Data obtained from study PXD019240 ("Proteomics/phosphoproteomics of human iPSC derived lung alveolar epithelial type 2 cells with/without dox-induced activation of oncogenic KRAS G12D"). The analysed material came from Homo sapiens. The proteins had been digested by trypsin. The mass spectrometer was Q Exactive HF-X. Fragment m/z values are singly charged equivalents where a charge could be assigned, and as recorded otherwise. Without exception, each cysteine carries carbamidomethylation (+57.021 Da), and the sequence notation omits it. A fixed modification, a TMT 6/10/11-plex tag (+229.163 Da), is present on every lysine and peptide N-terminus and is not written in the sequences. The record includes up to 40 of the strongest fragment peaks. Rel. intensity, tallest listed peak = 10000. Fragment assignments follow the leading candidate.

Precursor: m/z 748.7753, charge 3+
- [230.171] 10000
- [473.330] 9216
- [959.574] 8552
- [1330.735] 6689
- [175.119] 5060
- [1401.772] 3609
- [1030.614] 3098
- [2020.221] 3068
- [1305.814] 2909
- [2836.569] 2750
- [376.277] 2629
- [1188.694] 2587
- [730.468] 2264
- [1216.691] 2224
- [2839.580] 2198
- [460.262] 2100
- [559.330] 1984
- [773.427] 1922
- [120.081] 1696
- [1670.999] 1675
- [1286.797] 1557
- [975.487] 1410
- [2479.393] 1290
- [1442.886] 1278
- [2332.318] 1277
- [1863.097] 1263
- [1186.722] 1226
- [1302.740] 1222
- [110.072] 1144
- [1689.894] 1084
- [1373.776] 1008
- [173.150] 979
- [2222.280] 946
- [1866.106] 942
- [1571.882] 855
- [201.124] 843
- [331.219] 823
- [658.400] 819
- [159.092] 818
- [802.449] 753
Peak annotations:
376.277: y1
473.330: y2
730.468: y5
959.574: b4
1030.614: b5
1216.691: b6
1330.735: b7
1401.772: b8
1571.882: b10
1188.694: a6
1302.740: a7
1373.776: a8
201.124: int SL
159.092: imm. W
230.171: intact tag
Suggested sequence: AKWDAWNALGSLPK
Assignment confidence: 99%
Runners-up: none close
Modified residues: only the fixed ones
Elemental formula: C97[13C]12H169N22[15N]3O25
Calculated mass: 2243.3035 Da
Precursor error: +0.3 ppm
Matched intensity: 57%
Protein: Enoyl-CoA delta isomerase 2 (ECI2, O75521)
Species: Homo sapiens
Observed mass: 2243.304 Da
Residues whose order the peaks leave open: A1-D4, S11-L12